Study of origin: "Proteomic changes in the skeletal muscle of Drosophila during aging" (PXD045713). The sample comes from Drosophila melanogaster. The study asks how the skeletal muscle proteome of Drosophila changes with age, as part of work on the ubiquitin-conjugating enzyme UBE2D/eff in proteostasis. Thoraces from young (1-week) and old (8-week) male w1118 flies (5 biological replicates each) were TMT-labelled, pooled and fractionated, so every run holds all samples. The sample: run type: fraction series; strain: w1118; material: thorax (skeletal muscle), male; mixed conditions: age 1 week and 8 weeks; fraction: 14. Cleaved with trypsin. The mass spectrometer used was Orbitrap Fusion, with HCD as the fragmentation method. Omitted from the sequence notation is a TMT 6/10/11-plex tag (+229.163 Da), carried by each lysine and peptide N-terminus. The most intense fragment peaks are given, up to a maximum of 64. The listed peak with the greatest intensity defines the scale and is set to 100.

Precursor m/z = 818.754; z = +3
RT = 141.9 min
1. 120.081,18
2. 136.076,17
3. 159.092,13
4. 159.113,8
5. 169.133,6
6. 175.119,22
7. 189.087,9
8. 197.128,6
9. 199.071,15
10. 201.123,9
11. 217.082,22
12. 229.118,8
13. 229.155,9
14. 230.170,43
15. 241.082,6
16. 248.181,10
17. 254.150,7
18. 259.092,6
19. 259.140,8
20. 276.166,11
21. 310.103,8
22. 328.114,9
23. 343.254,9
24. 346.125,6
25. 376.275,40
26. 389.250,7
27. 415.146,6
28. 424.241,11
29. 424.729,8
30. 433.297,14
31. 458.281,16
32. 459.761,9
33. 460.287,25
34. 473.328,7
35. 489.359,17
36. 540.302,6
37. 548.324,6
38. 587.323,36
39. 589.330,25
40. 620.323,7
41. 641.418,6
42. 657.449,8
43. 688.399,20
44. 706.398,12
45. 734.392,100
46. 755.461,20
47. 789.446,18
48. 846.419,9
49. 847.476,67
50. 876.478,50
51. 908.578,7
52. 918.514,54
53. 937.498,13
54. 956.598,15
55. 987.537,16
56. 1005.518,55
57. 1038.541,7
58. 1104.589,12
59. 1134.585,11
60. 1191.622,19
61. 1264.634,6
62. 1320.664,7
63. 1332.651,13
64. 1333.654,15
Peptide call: LDEFLASEESVESTVEALTR - 0.99
Monoisotopic mass: 2453.2376 Da; Intensity explained: 72%; Backbone bonds with an ion: 18 of 19; Observed mass: 2453.240 Da
Labelled peaks: {"175.119": "y1 +R", "276.166": "y2 +T", "389.250": "y3 +L", "460.287": "y4 +A", "589.330": "y5 +E", "688.399": "y6 +V", "789.446": "y7 +T", "876.478": "y8 +S", "1005.518": "y9 +E", "1104.589": "y10 +V", "1191.622": "y11 +S", "1320.664": "y12 +E", "343.254": "b1 +L", "458.281": "b2 +D", "587.323": "b3 +E", "734.392": "b4 +F", "847.476": "b5 +L", "918.514": "b6 +A", "1134.585": "b8 +SE", "259.140": "y2-NH3", "987.537": "b7-H2O", "1332.651": "b10-H2O", "706.398": "a4", "189.087": "int ST", "199.071": "int SE-H2O", "201.123": "int TV", "217.082": "int SE", "229.118": "int VE", "241.082": "int EE-H2O", "259.092": "int EE", "328.114": "int SEE-H2O", "346.125": "int SEE", "120.081": "imm F", "230.170": "whole tag", "1333.654": "b10-H2O isotope"}